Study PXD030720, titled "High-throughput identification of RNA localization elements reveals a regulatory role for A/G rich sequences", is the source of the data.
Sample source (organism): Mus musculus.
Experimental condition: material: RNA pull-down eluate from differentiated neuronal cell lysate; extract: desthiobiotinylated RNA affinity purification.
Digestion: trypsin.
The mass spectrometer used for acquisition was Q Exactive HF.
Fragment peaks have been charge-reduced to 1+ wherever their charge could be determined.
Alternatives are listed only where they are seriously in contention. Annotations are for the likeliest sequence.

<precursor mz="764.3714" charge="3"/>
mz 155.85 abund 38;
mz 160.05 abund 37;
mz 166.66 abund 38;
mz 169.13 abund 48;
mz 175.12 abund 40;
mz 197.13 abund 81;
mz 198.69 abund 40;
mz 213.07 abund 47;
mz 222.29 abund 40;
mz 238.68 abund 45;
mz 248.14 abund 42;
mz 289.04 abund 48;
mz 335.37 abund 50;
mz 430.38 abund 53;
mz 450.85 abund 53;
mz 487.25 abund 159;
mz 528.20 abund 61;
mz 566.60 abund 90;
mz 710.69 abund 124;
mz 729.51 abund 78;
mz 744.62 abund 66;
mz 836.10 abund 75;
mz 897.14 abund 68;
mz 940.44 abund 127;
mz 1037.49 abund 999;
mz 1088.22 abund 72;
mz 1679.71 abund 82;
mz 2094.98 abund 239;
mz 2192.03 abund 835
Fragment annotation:
1037.49	y8
2192.03	y19
2094.98	y18
940.44	y7
197.13	b2
169.13	a2
175.12	y1
Proposed peptide: VPPQNDSFGAQLPPM(+15.99)HQQQR (confidence 90%)
Chemical formula: C98H151N31O31S
Precursor error: +0.5 ppm
Matched intensity: 63%
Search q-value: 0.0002
From protein: Far upstream element-binding protein 1 (Fubp1, Q3TUE1)
Residues: 74-93
Organism: Mus musculus
Observed mass: 2290.092 Da
Order taken from the database: P3-L12, P14-Q19